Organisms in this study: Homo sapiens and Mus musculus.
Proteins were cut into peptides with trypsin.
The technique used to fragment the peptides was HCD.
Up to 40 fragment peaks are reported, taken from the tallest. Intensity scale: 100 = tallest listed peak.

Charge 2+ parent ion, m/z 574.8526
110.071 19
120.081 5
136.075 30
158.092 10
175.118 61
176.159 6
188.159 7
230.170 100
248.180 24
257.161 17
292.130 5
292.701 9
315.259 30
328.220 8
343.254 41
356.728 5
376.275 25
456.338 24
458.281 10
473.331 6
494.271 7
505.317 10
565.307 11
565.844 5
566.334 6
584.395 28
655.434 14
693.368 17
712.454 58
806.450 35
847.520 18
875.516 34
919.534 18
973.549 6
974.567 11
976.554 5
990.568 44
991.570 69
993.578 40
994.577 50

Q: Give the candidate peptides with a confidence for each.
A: [+229.1629]-LLQAGYVR - 99%

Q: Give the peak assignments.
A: immonium Y at 136.075, y1-NH3 at 158.092, y1 at 175.118, cleaved tag at 230.170, y2-NH3 at 257.161, int(AGY) at 292.130, a1 at 315.259, b1 at 343.254, b2 at 456.338, y4 at 494.271, y5 at 565.307, prec-H2O++ at 565.844, prec-NH3++ at 566.334, b3 at 584.395, b4 at 655.434, y6 at 693.368, b5 at 712.454, y7 at 806.450, a6 at 847.520, b6 at 875.516

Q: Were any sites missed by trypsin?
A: None were missed.

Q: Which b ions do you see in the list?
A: b1, b2, b3, b4, b5 and b6.